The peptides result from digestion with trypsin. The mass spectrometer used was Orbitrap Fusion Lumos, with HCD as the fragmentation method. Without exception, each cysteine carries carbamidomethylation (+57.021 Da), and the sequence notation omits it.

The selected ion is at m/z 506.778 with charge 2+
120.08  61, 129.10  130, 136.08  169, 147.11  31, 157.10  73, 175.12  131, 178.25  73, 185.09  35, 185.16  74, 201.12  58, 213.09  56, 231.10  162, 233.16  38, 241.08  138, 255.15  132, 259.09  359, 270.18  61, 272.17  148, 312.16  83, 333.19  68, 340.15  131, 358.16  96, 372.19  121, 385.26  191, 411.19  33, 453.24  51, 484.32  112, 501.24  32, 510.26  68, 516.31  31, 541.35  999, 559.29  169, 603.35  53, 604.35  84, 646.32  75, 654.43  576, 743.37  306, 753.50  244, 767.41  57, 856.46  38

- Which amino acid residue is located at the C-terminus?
  K, lysine.

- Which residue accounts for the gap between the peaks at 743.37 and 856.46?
  Peak-to-peak difference 113.09; matches leucine or isoleucine (L/I), residue mass 113.08.

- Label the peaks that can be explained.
  129.10 = a_2, 147.11 = y_1, 157.10 = b_2, 270.18 = b_3, 333.19 = y_2, 372.19 = y_6²⁺, 559.29 = y_4, 646.32 = y_5, 743.37 = y_6, 856.46 = y_7

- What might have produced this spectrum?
  GVLPSPEWK
Probability correct: 99%
Runners-up: none

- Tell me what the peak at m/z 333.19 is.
  The peak at m/z 333.19 belongs to y_2, i.e. the last 2 residues (WK), charge 1+.

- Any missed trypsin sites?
  Zero.

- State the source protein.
  Peptidoglycan glycosyltransferase (Moth_0540, Q2RL19), residues 443 to 451; number of other genes with the same peptide: 2.